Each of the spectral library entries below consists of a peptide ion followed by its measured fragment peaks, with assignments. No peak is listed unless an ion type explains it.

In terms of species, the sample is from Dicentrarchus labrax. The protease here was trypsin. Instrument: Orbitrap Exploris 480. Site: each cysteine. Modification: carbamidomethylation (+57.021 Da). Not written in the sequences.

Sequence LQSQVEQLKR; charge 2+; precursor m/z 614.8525
158.092, 10 <y1-NH3>
175.119, 219 <y1>
198.087, 26 <internal QS-H2O>
201.123, 10 <internal VE-CO>
214.155, 34 <a2>
216.098, 92 <internal QS>
225.123, 151 <b2-NH3>
229.119, 12 <internal VE>
242.150, 346 <b2>
303.214, 54 <y2>
311.171, 25 <b3-H2O>
312.154, 14 <b3-NH3>
315.166, 25 <internal SQV>
326.144, 11 <internal QSQ-H2O>
328.194, 12 <y5-H2O^2>
329.181, 54 <b3>
344.155, 13 <internal QSQ>
357.176, 10 <internal QVE>
386.737, 12 <y6^2>
416.298, 43 <y3>
442.257, 33 <y7-NH3^2>
457.240, 20 <b4>
485.279, 24 <y8-H2O^2>
494.283, 102 <y8^2>
544.356, 105 <y4>
549.308, 103 <y9-H2O^2>
549.802, 170 <y9-NH3^2>
556.310, 20 <b5>
558.314, 59 <y9^2>
605.854, 26 <prec-H2O^2>
606.352, 35 <prec-H2O^2 isotope>
655.387, 10 <y5-H2O>
673.399, 256 <y5>
685.348, 14 <b6>
755.443, 16 <y6-NH3>
772.467, 238 <y6>
883.506, 38 <y7-NH3>
900.527, 151 <y7>
969.552, 30 <y8-H2O>
970.533, 75 <y8-NH3>
987.558, 999 <y8>
1098.591, 57 <y9-NH3>
1115.622, 34 <y9>
Confidence: 99%

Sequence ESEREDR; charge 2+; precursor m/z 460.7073
129.114, 52 <R immonium>
158.094, 132 <y1-NH3>
175.120, 965 <y1>
189.088, 85 <a2>
199.072, 162 <b2-H2O>
217.083, 54 <b2>
273.122, 56 <y2-NH3>
288.150, 231 <y4^2>
290.147, 274 <y2>
344.157, 38 <y5-NH3^2>
387.183, 63 <y6-H2O^2>
387.678, 42 <y6-NH3^2>
396.187, 408 <y6^2>
401.178, 124 <y3-H2O>
419.189, 166 <y3>
451.703, 999 <prec-H2O^2>
484.219, 52 <b4-H2O>
485.204, 38 <b4-NH3>
502.229, 69 <b4>
558.266, 117 <y4-NH3>
603.277, 110 <a5>
631.264, 159 <b5>
687.309, 164 <y5-NH3>
728.286, 126 <b6-H2O>
746.300, 474 <b6>
774.345, 119 <y6-NH3>
Confidence: 99%